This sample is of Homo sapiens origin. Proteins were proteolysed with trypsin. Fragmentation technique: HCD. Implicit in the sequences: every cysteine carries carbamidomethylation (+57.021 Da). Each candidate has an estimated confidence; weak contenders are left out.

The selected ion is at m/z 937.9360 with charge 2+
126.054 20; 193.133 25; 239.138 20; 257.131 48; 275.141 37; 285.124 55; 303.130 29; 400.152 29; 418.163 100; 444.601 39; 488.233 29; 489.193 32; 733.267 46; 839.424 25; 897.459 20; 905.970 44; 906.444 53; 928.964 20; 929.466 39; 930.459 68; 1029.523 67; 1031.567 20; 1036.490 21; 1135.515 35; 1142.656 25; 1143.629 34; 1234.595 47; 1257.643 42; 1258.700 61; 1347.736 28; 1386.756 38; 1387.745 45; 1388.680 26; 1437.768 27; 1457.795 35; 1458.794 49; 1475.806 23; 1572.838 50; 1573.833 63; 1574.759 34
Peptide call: [Acetyl]-M[Oxidation]LDAEDIVNTARPDEK
P(correct): 0.90
Elemental formula: C77H127N21O31S
Cleavages seen: 6 of 15
Fragment ions: [(488.23, "y4"), (930.46, "y8"), (1029.52, "y9 +V"), (1257.64, "y11 +DI"), (418.16, "b3 +[Acetyl]-M[Oxidation]LD"), (733.27, "b6 +AED"), (239.14, "b2-CH4SO"), (285.12, "b2-H2O"), (400.15, "b3-H2O"), (275.14, "a2")]